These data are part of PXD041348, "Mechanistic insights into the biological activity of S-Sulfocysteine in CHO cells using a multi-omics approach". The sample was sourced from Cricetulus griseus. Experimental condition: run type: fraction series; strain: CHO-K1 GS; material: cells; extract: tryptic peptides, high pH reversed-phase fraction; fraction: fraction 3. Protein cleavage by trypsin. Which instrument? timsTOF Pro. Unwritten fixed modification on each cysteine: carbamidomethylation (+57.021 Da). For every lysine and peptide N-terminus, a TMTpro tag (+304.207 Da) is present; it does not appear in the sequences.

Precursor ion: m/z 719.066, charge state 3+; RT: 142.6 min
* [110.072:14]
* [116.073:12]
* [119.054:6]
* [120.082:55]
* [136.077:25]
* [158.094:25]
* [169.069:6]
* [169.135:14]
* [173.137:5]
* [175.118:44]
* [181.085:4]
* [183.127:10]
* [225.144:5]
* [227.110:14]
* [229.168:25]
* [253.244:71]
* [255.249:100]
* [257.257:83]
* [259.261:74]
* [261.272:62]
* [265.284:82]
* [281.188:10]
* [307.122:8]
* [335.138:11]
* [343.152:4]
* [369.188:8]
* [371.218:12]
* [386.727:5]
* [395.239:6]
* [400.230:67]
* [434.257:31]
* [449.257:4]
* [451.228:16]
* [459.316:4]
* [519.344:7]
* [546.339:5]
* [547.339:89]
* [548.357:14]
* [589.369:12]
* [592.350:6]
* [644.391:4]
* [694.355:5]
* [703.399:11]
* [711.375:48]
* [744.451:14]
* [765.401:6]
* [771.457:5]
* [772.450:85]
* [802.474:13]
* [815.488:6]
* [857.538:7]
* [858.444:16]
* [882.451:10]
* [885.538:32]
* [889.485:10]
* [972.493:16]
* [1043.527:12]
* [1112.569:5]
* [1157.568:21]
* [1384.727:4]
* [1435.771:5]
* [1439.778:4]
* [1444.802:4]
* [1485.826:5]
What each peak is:
m/z 120.082: imm(F)
m/z 158.094: y1-NH3+
m/z 175.118: y1+
m/z 400.230: y3+
m/z 434.257: b1+
m/z 519.344: a2+
m/z 547.339: b2+
m/z 644.391: b3+
m/z 694.355: y6-NH3+
m/z 711.375: y6+
m/z 744.451: a4+
m/z 772.450: b4+
m/z 857.538: a5+
m/z 858.444: y7+
m/z 885.538: b5+
m/z 972.493: y8+
m/z 1043.527: y9+
m/z 1157.568: y10+
m/z 1444.802: b10+
Top candidate: ELPQLINANFPVDPQR (0.99)
PTMs: only the fixed ones; Share of listed intensity explained: 41%; Bond coverage: 12 of 15; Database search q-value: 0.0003; Neutral mass: 2154.176 Da